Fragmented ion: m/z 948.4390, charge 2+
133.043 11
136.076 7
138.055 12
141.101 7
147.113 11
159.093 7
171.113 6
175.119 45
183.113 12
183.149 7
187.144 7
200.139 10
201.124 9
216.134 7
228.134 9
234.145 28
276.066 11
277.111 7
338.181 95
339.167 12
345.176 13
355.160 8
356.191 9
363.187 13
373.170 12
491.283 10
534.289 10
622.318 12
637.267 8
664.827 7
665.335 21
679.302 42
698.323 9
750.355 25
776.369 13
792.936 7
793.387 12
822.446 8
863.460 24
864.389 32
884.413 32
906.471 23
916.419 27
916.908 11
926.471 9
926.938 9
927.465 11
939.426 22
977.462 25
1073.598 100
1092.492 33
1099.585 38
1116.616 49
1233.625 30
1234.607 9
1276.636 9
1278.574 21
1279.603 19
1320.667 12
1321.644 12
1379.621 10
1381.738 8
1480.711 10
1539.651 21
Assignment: LGSDC(cam)SC(cam)PILQMK(carb)ESK
P(correct): 90%
Competing matches: none close
Monoisotopic mass: 1894.8587 Da
Precursor mass error: +2.5 ppm
Share of listed intensity explained: 25%
Bond coverage: 11 of 15
Precursor neutral mass: 1894.863 Da
Stretches of unproven order: L1-G2, S3-D4, C5-S6, P8-I9
Assigned peaks: immonium C(cam) 133.043, y1 147.113, b2 171.113, y2-H2O 216.134, y2 234.145, y3-H2O 345.176, b4-H2O 355.160, y3 363.187, b4 373.170, y4 534.289, y5 665.335, y6 793.387, y7 906.471, p-H2O^2 939.426, y9-NH3 1099.585, y9 1116.616, y10 1276.636

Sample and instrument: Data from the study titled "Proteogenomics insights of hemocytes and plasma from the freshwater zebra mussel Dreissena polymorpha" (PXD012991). This one is from Dreissena polymorpha. Proteolysis: trypsin. Data were collected on Q Exactive.